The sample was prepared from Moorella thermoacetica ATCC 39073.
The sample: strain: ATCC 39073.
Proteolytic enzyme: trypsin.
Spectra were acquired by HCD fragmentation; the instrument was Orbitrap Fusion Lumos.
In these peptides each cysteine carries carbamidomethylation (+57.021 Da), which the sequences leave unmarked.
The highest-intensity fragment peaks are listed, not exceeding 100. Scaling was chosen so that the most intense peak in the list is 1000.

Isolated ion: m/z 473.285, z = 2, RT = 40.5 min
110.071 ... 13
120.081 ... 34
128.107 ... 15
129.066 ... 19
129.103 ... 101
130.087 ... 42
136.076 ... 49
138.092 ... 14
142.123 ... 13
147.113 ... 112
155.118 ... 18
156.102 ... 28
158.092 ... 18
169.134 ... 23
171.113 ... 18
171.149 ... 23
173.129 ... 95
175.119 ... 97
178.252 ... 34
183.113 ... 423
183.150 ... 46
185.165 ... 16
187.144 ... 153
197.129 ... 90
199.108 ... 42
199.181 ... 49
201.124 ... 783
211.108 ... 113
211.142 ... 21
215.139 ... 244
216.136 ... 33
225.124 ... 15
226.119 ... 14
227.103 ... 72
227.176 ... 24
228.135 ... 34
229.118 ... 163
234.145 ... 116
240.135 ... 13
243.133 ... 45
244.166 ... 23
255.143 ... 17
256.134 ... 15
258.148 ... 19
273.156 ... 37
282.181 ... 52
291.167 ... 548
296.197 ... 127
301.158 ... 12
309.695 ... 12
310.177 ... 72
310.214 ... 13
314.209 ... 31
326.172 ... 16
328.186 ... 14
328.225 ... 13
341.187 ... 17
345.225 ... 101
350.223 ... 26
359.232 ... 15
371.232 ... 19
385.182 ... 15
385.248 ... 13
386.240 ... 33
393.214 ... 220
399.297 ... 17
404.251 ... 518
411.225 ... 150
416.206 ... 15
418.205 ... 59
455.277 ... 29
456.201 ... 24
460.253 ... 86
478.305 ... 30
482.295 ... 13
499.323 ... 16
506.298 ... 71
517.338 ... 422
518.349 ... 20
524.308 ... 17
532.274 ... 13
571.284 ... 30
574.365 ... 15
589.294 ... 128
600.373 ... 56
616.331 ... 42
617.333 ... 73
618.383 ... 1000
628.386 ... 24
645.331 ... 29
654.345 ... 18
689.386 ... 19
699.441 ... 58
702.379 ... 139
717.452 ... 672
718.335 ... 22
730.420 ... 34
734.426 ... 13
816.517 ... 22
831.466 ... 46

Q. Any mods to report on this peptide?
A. Nope.

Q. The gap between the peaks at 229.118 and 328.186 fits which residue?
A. Here the gap is 99.068, a match for valine (V) with its residue mass of 99.068.

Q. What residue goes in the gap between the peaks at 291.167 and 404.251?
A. Gap: 113.084 | Match: leucine or isoleucine (L/I) | Residue mass: 113.084

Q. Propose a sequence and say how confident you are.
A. EVVTLIGSK
Certainty: 99%
Other contenders: none close

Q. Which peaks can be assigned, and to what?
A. 147.11 y_1; 234.15 y_2; 291.17 y_3; 404.25 y_4; 517.34 y_5; 618.38 y_6; 309.70 y_6++; 717.45 y_7; 359.23 y_7++; 816.52 y_8; 229.12 b_2; 328.19 b_3; 129.10 y_1-H2O; 130.09 y_1-NH3; 216.14 y_2-H2O; 273.16 y_3-H2O; 386.24 y_4-H2O; 499.32 y_5-H2O; 600.37 y_6-H2O; 699.44 y_7-H2O; 350.22 y_7-H2O++; 211.11 b_2-H2O; 310.18 b_3-H2O; 411.23 b_4-H2O; 524.31 b_5-H2O; 201.12 a_2; 171.11 internal IG; 187.14 internal TL-CO; 197.13 internal TL-H2O; 199.18 internal LI-CO; 215.14 internal TL; 227.18 internal LI; 240.14 internal IGS-H2O; 258.15 internal IGS; 296.20 internal VTL-H2O; 310.21 internal TLI-H2O; 314.21 internal VTL; 328.23 internal TLI; 371.23 internal LIGS; 385.25 internal TLIG

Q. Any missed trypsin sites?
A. The peptide contains none.

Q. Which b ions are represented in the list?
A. b2 and b3.

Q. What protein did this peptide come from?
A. LL-diaminopimelate aminotransferase (dapL, Q2RK33), residues 94 to 102 (other genes whose proteins hold it: 1).